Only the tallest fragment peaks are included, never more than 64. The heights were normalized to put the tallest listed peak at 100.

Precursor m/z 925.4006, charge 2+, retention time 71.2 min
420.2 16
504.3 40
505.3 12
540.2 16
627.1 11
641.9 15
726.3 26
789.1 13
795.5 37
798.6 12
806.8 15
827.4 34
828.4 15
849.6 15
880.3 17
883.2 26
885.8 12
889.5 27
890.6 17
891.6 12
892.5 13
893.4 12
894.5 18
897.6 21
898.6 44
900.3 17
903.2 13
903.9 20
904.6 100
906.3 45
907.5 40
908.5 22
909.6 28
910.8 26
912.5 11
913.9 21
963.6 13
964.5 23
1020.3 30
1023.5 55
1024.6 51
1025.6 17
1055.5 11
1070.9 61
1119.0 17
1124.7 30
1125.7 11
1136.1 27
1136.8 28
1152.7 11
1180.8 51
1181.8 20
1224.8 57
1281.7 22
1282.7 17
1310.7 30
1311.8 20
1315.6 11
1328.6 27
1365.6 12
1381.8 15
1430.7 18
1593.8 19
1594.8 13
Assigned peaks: [(420.2, "b3"), (540.2, "y5"), (726.3, "y6"), (795.5, "b6"), (827.4, "y7"), (828.4, "y7 isotope"), (1023.5, "b8"), (1055.5, "y9"), (1124.7, "b9"), (1125.7, "b9 isotope"), (1310.7, "b10"), (1311.8, "b10 isotope"), (1315.6, "y11-H2O"), (1381.8, "b11"), (1430.7, "y12"), (1593.8, "y13")]
Proposed sequence: [+57.0215]-AKYPDYEVTWADDGY
Chance of being right: 0.65
Could also be: AK[+57.0215]YPDYEVTWADDGY, 0.10; other, 0.25
Neutral mass: 1848.787 Da

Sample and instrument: The analysed material came from Mus musculus. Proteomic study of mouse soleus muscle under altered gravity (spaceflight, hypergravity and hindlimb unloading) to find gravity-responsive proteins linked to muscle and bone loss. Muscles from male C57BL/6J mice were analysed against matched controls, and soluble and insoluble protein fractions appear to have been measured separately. Proteolysis: trypsin. Instrument: LTQ Orbitrap Elite; fragmentation: CID. Low-resolution MS/MS; allow 0.5 m/z on fragment masses.